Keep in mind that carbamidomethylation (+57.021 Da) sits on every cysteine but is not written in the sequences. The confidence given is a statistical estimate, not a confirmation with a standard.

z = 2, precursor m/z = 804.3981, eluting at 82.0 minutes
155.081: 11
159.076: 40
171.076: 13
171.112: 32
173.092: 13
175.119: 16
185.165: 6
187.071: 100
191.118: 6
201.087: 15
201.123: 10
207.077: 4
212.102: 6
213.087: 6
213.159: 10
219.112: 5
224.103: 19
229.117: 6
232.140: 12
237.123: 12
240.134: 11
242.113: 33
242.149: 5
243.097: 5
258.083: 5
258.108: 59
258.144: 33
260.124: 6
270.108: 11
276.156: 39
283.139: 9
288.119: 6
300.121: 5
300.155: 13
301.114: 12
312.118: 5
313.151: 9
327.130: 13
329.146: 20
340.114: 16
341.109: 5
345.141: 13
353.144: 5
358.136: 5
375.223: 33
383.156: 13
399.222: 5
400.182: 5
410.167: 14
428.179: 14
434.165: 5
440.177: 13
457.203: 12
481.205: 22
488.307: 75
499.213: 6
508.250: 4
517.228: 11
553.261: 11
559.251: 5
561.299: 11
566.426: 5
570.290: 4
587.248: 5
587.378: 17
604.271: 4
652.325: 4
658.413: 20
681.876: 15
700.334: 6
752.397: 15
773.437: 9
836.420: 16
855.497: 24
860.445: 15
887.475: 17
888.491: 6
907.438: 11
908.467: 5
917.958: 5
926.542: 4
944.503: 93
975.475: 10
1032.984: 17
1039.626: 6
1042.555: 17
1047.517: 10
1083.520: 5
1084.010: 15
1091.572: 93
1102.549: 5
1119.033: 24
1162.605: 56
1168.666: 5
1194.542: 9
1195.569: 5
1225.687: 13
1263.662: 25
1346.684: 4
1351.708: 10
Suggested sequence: GEASTAFGNDAVLVEK
Conf.: very high
PTMs: none; Calculated mass: 1606.7839 Da; Error: -1.4 ppm; Protein match: Methylcrotonyl-CoA carboxylase, alpha subunit (mccA, Q5LPR0); Species: Ruegeria pomeroyi; Measured neutral mass: 1606.782 Da; Residues whose order the peaks leave open: G1-E2, E15-K16
Peak assignments: b2 (187.071); y9 (944.503); y10 (1091.572); y4 (488.307); b3 (258.108); y11 (1162.605); a2 (159.076); y2 (276.156); y2-H2O (258.144); int. AST-H2O (242.113); y3 (375.223); int. AV (171.112); y12 (1263.662); y6 (658.413); y5 (587.378); y8 (887.475); int. EA (201.087); b5-H2O (428.179); b4-H2O (327.130); b4 (345.141); int. TA (173.092); int. NDA (301.114); int. TA-H2O (155.081); int. EAS-H2O (270.108); b6 (517.228); int. VL (213.159); int. VE-CO (201.123); y7 (773.437); b6-H2O (499.213); int. VE (229.117); int. VL-CO (185.165); int. AF-CO (191.118); int. AST (260.124); int. EAS (288.119); int. FGND (434.165); int. NDAV (400.182); int. AF (219.112); int. GNDA (358.136); int. DAVL (399.222)

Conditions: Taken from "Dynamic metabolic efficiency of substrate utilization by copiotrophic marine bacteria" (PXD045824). Species in the dataset: Alteromonas macleodii and Ruegeria pomeroyi DSS-3. The sample: strain: DSS-3; material: cells; medium: acetate. Digestion of the proteins employed trypsin. Instrument used: Orbitrap Fusion.